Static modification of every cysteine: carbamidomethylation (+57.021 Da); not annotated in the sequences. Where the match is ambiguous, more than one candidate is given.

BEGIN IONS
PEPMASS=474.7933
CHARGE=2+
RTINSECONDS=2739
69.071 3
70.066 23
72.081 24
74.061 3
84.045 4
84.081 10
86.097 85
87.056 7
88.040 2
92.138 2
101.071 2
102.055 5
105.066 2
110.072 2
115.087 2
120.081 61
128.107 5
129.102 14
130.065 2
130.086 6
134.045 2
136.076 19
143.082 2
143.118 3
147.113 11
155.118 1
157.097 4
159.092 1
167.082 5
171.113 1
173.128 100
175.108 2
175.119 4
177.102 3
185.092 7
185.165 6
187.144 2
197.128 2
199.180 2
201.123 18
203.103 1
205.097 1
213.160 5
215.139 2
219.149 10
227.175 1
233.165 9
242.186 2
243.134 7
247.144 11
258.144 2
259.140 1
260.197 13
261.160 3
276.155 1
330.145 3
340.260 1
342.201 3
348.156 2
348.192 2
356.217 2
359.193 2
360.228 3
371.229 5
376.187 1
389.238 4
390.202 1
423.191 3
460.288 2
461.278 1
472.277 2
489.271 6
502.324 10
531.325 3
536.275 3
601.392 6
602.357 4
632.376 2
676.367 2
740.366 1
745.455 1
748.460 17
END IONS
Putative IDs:
1) SIFVIELK | confident
Modifications: none | Calculated monoisotopic mass: 947.5692 Da | Explained intensity: 75% | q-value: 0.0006 | Source protein: High-affinity branched-chain amino acid ABC transporter systemsubstrate binding protein LivK (livK, L7VNG0) | Location: 365-372 | Organism: Thermoclostridium stercorarium | Order not shown by the fragments: S1-I2
Ion assignments:
72.081  immonium V
84.045  immonium E-H2O
84.081  immonium K-NH3
86.097  immonium L/I
102.055  immonium E
120.081  immonium F
129.102  y1-H2O+
130.086  y1-NH3+
147.113  y1+
173.128  a2+
185.165  int. VI-CO
201.123  b2+
213.160  int. VI
215.139  int. IE-CO
219.149  int. FV-CO
233.165  int. IF-CO
242.186  y2-H2O+
243.134  int. IE
247.144  int. FV
260.197  y2+
261.160  int. IF
342.201  int. VIE
348.192  b3+
356.217  int. IEL
360.228  int. IFV
371.229  y3-H2O+
389.238  y3+
489.271  int. FVIE
502.324  y4+
601.392  y5+
748.460  y6+

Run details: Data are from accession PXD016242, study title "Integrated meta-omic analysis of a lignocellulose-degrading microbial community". Experimental condition: organism: SEM1b microbial consortium (Ruminiclostridium thermocellum, Coprothermobacter proteolyticus, Methanothermobacter thermautotrophicus and others); material: cells from culture; medium: spruce cellulose medium; time: 23 h. Protease for the digest: trypsin. Data were collected with HCD fragmentation on Q Exactive.